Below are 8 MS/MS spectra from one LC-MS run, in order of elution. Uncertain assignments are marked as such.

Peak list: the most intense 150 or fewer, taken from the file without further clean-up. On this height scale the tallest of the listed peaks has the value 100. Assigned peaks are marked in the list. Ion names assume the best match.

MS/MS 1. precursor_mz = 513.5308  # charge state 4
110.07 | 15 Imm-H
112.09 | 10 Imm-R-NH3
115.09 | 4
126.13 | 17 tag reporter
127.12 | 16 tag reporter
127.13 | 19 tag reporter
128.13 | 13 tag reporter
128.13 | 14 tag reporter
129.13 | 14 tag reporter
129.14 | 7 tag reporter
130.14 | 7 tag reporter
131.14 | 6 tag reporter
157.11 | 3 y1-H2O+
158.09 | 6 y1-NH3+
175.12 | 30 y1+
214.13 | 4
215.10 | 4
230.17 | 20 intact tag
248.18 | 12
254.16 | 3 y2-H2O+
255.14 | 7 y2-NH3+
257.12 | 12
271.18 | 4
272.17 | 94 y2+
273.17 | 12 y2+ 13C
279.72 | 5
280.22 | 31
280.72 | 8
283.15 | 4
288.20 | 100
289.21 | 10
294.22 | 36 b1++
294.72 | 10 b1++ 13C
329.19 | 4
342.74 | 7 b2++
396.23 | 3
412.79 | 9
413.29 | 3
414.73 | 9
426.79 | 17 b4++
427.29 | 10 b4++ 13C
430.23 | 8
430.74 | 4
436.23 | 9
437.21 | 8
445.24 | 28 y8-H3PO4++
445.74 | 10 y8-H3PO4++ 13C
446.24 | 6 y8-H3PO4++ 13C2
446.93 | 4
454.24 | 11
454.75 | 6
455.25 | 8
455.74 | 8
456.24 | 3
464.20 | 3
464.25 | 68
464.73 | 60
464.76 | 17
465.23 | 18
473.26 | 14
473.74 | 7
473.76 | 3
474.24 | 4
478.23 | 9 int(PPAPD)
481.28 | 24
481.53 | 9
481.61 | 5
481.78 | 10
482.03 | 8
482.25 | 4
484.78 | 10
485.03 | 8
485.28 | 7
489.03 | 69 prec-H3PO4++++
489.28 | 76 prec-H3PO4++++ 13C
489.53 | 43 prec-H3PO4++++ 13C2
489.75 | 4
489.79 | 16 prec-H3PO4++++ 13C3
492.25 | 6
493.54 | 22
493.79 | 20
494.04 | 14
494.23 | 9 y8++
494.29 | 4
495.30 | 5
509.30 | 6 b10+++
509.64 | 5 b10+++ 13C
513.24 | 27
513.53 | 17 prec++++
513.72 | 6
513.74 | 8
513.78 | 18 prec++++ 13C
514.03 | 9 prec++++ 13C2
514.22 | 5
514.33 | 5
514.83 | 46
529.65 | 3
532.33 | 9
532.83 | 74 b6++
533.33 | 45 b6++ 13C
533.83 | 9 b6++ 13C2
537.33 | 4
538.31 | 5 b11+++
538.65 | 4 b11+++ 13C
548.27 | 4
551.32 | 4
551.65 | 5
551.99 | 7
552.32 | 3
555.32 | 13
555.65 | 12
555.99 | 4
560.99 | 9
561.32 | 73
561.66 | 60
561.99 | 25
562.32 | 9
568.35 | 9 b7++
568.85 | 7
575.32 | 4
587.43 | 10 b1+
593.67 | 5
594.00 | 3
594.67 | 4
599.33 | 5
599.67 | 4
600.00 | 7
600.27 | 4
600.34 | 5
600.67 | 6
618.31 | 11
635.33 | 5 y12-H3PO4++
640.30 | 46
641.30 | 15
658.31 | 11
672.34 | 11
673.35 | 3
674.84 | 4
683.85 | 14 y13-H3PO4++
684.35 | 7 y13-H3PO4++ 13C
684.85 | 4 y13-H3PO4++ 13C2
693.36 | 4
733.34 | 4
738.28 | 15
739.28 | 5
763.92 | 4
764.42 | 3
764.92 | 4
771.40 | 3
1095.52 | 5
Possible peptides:
* (tmt)-K(tmt)PPAPDAPHRSS(ph)PR: 0.90
* (tmt)-K(tmt)PPAPDAPHRS(ph)SPR: 0.05
Mods: a TMT 6/10/11-plex tag on the N-terminus, a TMT 6/10/11-plex tag on K1 and phosphorylation on S12 | Precursor mass error: +3.0 ppm | Protein match: Rho-associated protein kinase 2 (rock2a, A0AB32U3E8) | Observed mass: 2050.094 Da | Residues whose order the peaks leave open: P3-A4, P5-D6, P8-R10

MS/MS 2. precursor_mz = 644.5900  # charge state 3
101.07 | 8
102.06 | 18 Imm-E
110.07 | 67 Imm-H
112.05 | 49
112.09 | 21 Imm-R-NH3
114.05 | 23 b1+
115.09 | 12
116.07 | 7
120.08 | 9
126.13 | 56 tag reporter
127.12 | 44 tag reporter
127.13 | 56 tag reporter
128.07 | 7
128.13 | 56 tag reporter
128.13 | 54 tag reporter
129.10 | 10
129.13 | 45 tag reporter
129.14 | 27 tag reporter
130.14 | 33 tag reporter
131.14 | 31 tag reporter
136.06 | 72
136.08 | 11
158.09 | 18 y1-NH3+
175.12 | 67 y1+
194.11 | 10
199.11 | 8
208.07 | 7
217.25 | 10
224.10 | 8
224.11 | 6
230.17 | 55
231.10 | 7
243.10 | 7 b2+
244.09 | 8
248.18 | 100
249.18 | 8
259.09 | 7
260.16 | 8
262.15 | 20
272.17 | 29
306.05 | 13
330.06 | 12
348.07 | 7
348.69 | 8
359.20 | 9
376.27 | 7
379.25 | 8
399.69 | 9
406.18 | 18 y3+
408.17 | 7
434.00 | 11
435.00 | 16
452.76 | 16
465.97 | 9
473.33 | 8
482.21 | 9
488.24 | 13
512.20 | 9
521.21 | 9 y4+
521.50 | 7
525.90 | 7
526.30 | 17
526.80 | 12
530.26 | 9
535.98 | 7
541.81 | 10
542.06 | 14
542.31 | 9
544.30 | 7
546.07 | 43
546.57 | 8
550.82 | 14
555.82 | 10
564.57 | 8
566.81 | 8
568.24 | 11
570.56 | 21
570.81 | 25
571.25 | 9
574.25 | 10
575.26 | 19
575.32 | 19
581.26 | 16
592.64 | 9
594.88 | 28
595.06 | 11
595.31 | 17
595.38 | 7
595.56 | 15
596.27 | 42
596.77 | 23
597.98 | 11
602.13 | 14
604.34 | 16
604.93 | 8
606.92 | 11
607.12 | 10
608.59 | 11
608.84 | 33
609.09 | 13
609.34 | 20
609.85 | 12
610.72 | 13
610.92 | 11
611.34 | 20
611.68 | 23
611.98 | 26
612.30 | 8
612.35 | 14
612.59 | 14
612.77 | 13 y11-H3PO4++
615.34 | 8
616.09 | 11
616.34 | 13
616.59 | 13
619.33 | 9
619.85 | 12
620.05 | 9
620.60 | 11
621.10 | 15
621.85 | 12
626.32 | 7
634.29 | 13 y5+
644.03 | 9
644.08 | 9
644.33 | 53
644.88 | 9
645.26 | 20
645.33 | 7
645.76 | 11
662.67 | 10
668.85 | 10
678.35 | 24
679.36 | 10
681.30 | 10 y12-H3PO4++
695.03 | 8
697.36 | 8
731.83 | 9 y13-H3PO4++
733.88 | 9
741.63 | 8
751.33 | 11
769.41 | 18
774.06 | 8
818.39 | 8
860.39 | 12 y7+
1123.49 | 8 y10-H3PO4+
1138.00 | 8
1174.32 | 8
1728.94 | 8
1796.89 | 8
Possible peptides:
* (ac)-AEETHTGHS(ph)PELDC(cam)AR: 0.70
* (ac)-AEETHT(ph)GHSPELDC(cam)AR: 0.25
Protein match: Protein phosphatase 1 regulatory subunit 14A (ppp1r14aa, Q567W8) | Observed mass: 1930.748 Da

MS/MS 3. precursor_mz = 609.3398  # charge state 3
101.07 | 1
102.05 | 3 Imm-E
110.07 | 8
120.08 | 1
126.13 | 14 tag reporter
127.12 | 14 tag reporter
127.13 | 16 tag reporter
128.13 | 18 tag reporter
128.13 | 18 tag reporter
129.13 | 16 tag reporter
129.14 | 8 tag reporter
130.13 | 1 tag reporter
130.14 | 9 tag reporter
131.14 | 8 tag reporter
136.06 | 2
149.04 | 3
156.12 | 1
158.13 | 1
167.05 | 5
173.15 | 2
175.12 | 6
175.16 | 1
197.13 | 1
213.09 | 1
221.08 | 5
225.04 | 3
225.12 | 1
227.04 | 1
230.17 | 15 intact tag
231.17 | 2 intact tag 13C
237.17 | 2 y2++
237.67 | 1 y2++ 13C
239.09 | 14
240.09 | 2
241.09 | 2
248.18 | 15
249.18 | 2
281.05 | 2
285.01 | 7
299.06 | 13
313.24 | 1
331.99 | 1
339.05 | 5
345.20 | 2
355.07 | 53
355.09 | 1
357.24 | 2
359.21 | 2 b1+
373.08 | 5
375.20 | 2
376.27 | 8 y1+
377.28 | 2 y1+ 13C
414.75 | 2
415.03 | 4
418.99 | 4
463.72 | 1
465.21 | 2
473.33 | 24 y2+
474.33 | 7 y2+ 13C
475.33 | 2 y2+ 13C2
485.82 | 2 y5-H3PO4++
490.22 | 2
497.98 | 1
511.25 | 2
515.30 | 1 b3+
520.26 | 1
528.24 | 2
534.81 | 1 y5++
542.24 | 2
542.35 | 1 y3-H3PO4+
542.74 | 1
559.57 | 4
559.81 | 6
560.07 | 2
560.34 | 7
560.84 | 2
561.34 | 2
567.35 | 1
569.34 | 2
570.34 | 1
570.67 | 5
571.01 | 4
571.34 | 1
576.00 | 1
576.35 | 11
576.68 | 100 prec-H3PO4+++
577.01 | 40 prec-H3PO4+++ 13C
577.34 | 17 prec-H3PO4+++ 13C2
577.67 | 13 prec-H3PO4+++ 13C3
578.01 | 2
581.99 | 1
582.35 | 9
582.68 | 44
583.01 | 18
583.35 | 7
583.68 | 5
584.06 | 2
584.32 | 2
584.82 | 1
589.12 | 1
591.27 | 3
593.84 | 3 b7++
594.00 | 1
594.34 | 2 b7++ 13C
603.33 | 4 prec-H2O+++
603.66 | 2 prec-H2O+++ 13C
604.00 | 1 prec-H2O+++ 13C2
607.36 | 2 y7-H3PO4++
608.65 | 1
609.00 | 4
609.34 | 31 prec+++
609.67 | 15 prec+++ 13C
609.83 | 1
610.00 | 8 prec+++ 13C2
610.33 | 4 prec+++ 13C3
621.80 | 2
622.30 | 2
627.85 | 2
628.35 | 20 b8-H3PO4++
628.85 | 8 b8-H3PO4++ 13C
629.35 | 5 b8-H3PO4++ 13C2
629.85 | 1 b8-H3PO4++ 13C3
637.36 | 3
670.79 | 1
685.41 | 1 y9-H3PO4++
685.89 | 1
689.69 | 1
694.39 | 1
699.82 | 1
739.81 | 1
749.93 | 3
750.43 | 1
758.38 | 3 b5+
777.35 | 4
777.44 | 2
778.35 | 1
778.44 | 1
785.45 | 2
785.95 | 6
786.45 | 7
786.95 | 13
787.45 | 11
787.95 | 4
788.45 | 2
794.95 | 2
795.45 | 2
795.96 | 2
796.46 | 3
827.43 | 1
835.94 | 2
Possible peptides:
* (tmt)-EGVNEAK(tmt)S(ph)PK(tmt): 0.99
Mods: a TMT 6/10/11-plex tag on the N-terminus, a TMT 6/10/11-plex tag on K7, phosphorylation on S8 and a TMT 6/10/11-plex tag on K10 | Precursor mass error: +1.1 ppm | Protein match: Bromodomain adjacent to zinc finger domain protein 2A (baz2a, A0A8M1P2D8) | Observed mass: 1824.998 Da | Residues whose order the peaks leave open: G2-V3, N4-E5, A6-K7

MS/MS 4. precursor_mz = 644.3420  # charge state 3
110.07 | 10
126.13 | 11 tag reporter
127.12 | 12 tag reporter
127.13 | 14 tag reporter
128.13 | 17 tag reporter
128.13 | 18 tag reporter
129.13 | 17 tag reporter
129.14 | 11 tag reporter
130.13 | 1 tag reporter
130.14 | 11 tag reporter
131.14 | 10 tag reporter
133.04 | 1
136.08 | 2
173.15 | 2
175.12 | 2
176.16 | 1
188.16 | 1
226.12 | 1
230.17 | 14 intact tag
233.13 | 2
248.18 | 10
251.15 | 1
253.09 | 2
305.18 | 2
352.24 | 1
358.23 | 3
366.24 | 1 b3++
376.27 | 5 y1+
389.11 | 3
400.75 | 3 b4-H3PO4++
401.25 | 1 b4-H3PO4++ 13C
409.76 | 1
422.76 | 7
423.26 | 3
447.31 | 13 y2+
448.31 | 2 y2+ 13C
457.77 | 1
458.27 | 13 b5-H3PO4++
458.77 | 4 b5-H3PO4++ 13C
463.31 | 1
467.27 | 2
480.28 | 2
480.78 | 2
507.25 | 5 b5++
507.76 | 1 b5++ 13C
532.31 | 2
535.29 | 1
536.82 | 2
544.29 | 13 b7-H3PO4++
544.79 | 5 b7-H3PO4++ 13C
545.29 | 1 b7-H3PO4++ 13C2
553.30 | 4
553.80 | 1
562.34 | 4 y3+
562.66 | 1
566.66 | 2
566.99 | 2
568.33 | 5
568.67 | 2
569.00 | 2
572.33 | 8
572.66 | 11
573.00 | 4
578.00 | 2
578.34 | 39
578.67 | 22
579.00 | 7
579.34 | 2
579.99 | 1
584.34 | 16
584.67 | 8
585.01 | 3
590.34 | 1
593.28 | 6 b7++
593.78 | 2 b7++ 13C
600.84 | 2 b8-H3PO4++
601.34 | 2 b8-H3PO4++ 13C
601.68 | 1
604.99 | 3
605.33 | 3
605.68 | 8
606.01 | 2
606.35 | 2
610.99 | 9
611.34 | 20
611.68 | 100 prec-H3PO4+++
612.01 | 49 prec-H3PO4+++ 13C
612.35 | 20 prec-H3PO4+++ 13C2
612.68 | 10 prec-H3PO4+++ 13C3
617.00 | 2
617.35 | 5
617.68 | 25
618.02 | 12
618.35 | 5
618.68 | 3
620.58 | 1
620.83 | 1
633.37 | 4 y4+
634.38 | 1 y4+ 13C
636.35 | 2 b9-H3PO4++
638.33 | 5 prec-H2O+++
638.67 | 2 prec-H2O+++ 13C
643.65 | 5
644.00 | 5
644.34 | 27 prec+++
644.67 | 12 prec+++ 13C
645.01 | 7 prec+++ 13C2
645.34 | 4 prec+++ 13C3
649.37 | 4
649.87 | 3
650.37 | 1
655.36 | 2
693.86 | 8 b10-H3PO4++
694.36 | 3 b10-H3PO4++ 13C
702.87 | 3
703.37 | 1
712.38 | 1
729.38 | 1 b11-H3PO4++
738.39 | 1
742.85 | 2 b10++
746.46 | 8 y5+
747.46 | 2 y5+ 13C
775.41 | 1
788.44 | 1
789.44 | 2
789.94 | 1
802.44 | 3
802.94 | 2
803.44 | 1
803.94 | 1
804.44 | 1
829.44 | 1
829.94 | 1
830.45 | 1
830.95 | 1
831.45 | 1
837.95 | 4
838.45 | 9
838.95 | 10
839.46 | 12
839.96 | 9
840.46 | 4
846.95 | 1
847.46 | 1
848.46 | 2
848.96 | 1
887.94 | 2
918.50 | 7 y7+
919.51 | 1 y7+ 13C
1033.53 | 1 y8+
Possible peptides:
* (tmt)-GSK(tmt)S(ph)DGDLADAK(tmt): 0.90
* (tmt)-GS(ph)K(tmt)SDGDLADAK(tmt): 0.10
Mods: a TMT 6/10/11-plex tag on the N-terminus, a TMT 6/10/11-plex tag on K3, phosphorylation on S4 and a TMT 6/10/11-plex tag on K12 | Precursor mass error: +1.3 ppm | Protein match: Ligand of Numb protein X 2b isoform X1 (lnx2b, A0AC58H6I1) | Observed mass: 1930.004 Da | Residues whose order the peaks leave open: G1-K3, G6-D7

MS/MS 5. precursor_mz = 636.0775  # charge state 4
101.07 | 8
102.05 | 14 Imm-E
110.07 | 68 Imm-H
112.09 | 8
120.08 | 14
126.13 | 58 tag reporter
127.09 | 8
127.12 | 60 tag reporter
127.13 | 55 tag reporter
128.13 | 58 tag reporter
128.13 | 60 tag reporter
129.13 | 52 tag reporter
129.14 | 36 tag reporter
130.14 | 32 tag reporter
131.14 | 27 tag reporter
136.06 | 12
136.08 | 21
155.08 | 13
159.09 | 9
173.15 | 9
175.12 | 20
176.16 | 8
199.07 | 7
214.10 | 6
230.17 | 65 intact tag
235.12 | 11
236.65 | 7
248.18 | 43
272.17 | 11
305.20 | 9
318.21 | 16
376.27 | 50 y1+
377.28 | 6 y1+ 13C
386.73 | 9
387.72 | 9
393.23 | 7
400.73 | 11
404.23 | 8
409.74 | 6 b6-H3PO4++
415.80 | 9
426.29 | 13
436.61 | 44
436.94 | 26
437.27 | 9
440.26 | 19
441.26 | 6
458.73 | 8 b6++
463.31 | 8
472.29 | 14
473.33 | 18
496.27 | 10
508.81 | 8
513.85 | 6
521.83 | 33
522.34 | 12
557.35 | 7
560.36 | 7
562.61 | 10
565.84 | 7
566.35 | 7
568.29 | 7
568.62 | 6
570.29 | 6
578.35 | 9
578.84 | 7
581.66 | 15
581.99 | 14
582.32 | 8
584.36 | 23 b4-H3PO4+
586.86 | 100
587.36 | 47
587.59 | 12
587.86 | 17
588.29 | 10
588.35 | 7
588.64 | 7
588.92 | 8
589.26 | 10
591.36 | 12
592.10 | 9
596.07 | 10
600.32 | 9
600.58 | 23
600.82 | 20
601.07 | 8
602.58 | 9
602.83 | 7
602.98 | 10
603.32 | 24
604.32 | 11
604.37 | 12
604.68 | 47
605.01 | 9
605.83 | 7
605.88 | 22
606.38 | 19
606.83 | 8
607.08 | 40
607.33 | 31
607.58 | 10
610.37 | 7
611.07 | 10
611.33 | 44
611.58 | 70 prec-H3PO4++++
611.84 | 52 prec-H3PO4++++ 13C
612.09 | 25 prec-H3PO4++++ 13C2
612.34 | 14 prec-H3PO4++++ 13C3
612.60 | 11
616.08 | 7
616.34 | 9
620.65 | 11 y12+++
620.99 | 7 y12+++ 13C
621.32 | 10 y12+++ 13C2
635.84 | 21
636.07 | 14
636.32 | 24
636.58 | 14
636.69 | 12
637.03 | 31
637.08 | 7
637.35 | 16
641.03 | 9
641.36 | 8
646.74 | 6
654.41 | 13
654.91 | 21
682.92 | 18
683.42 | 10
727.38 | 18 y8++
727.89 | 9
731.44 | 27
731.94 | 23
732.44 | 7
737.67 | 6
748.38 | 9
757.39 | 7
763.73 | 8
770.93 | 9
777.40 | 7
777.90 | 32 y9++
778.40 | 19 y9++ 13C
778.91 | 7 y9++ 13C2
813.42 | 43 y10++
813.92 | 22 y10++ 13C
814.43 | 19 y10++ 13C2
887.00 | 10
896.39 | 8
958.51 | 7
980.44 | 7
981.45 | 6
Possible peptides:
* (tmt)-ALTS(ph)PHATSEEEK(tmt)MDK(tmt): 0.75
* (tmt)-ALT(ph)SPHATSEEEK(tmt)MDK(tmt): 0.15
Protein match: Apoptotic chromatin condensation inducer 1b (acin1b, F1Q511) | Observed mass: 2540.281 Da

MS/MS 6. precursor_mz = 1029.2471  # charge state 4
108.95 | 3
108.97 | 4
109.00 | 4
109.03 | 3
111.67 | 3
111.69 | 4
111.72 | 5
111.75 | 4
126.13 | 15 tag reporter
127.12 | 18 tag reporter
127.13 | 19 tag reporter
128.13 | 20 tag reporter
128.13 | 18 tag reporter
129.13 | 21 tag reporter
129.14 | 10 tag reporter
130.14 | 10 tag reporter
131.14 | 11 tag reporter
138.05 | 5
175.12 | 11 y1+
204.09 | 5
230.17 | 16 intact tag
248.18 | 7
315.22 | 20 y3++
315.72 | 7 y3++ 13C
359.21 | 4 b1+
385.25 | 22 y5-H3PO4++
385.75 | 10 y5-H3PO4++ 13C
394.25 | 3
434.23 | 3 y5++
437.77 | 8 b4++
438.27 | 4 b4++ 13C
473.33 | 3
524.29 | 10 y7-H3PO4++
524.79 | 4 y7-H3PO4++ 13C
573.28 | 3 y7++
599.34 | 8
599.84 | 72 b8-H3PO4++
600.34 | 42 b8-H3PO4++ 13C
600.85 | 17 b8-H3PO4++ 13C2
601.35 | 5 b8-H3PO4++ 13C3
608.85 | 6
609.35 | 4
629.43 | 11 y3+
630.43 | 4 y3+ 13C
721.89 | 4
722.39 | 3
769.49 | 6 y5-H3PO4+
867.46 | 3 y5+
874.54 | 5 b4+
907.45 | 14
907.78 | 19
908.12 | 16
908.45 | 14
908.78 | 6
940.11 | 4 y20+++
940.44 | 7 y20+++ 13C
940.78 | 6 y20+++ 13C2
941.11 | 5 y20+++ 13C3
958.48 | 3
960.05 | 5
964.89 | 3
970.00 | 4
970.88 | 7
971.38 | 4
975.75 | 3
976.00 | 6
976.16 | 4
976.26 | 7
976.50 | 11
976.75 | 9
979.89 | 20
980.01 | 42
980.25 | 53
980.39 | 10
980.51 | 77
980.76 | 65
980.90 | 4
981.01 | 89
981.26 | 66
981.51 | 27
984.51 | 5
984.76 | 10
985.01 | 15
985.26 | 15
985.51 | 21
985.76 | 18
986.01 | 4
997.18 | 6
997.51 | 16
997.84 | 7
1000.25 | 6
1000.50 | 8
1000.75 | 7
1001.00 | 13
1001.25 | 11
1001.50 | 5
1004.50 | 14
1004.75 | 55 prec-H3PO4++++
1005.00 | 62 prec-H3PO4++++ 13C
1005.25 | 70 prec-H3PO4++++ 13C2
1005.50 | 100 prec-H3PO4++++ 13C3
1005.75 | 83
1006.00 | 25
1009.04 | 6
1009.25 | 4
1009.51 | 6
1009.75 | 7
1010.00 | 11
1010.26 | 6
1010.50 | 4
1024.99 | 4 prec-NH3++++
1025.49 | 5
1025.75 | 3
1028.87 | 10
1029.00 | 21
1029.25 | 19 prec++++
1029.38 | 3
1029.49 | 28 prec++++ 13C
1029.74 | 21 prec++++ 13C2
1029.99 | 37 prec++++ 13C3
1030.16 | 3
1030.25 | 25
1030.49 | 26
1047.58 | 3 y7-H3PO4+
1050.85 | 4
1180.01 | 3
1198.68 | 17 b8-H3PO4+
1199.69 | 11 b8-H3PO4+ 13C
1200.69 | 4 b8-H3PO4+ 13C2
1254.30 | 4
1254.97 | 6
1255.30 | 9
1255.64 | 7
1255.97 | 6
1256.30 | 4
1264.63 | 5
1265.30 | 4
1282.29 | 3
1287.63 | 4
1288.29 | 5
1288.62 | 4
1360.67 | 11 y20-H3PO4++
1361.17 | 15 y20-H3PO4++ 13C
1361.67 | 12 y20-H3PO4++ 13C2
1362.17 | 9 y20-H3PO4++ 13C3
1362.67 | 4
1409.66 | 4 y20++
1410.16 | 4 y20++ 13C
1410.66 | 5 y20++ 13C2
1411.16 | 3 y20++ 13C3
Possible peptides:
* (tmt)-EASK(tmt)PTGS(ph)PPEESGK(tmt)WEGMTDYDAS(ph)PK(tmt)R: 0.90
Mods: a TMT 6/10/11-plex tag on the N-terminus, a TMT 6/10/11-plex tag on K4, phosphorylation on S8, a TMT 6/10/11-plex tag on K15, phosphorylation on S25 and a TMT 6/10/11-plex tag on K27 | Precursor mass error: -0.5 ppm | Protein match: Thyroid hormone receptor-associated protein 3b isoform X1 (thrap3b, A0AB32TCL0) | Observed mass: 4112.959 Da | Residues whose order the peaks leave open: A2-K4, P5-S8, P9-D21, Y22-D23, A24-S25, P26-K27

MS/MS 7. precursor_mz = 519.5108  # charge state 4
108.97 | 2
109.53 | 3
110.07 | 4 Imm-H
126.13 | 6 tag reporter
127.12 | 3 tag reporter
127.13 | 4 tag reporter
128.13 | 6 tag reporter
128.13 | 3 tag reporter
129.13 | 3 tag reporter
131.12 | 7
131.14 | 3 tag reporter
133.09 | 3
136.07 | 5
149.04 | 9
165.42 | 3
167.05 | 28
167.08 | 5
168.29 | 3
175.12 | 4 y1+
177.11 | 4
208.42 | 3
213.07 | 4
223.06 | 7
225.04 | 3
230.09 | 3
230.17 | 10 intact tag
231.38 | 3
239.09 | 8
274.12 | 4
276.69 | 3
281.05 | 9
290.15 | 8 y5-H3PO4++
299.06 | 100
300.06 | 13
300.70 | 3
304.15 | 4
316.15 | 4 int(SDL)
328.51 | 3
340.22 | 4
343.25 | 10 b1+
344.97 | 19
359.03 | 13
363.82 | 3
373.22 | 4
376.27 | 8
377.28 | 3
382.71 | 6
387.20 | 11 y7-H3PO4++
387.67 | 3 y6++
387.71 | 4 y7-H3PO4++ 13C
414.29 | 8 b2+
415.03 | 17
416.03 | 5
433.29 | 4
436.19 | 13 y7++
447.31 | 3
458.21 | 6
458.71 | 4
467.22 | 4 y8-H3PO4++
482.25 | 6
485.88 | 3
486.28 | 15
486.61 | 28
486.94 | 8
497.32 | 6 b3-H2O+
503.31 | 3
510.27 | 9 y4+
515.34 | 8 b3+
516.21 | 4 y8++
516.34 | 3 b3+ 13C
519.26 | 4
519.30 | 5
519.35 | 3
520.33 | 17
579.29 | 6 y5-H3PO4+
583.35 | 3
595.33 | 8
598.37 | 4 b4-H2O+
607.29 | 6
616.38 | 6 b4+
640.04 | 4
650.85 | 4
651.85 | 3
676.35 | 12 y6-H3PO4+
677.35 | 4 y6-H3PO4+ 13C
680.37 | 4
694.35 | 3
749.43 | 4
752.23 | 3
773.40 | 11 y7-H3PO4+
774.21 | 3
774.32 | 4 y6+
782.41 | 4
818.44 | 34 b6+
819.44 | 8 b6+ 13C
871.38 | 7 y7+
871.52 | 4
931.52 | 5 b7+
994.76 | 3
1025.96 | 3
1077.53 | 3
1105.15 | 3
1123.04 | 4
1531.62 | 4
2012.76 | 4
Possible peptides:
* (tmt)-LATTSDLIC(cam)PPS(ph)PHTR: 0.99
Mods: a TMT 6/10/11-plex tag on the N-terminus, carbamidomethylation on C9 and phosphorylation on S12 | Precursor mass error: +0.9 ppm | Protein match: PHD finger protein 20-like protein 1 (phf20l1, A0A8M9PDN4) | Observed mass: 2074.014 Da | Residues whose order the peaks leave open: S5-D6, P11-S12, P13-T15

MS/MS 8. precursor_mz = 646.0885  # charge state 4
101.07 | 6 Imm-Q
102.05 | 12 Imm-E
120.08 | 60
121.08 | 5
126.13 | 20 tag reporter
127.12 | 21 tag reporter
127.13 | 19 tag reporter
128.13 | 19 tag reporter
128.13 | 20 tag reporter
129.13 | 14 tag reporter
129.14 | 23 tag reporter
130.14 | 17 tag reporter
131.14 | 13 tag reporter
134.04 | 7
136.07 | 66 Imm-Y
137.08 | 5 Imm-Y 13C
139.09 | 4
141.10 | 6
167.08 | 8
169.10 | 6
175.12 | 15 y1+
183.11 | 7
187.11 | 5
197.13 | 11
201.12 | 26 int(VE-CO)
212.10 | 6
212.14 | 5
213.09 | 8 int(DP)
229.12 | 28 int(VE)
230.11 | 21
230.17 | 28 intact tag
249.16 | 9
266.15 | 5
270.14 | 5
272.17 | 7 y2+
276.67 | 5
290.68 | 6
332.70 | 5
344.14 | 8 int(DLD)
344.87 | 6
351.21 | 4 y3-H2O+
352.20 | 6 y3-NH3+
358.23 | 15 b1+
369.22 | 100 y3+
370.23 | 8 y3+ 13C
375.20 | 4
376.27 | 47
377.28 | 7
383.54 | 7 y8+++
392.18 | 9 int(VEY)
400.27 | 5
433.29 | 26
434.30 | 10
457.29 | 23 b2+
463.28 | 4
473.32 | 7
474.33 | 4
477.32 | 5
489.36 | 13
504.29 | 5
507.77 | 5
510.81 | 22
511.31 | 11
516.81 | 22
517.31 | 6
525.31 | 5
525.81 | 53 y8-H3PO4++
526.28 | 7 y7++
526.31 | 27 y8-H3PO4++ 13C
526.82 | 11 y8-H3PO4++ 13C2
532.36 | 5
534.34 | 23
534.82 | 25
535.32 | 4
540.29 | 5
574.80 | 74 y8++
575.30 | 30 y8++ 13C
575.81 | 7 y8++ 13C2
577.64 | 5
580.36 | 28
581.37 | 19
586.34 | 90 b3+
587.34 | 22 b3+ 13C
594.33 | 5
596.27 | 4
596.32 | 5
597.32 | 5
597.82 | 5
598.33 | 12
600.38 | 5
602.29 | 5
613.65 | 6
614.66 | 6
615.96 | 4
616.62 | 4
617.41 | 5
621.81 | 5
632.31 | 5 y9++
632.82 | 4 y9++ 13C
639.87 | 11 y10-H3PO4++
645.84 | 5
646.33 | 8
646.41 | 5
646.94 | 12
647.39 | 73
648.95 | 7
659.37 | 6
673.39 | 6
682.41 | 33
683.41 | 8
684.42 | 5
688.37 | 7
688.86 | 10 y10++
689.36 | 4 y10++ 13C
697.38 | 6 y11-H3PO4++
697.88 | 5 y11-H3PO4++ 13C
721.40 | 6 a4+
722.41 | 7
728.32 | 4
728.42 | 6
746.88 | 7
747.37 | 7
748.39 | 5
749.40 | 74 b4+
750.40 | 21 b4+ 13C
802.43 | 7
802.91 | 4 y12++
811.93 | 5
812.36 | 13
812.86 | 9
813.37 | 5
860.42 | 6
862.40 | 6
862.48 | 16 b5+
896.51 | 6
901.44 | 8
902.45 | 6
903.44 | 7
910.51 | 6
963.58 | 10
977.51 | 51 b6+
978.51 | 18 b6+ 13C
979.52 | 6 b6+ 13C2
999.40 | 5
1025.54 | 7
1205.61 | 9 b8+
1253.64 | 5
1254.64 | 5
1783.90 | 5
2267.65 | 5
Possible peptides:
* (tmt)-QVEYLDLDLDPGK(tmt)ST(ph)PPR: 0.70
* (tmt)-QVEYLDLDLDPGK(tmt)S(ph)TPPR: 0.30
Protein match: GRB2-associated-binding protein 1 isoform X1 (gab1, A0A8M6YUV9) | Observed mass: 2580.325 Da

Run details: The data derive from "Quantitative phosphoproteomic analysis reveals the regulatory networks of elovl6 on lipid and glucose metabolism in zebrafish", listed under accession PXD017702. Sample organism: Danio rerio. The study asks how loss of the fatty acid elongase elovl6 rewires lipid and glucose metabolism in zebrafish liver. Livers of wild-type and elovl6 knockout fish (three fish pooled per sample, three samples per genotype) were analysed by transcriptomics, TMT proteomics and TMT phosphoproteomics. These runs are high-pH fractions of one TMT-labelled, phosphopeptide-enriched pool holding both genotypes. Conditions of this sample: material: liver; extract: IMAC phosphopeptide enrichment; tmt mix: wild type and elovl6 knockout livers. The sample was digested using trypsin. Tandem mass spectra were obtained on Q Exactive Plus by means of HCD fragmentation.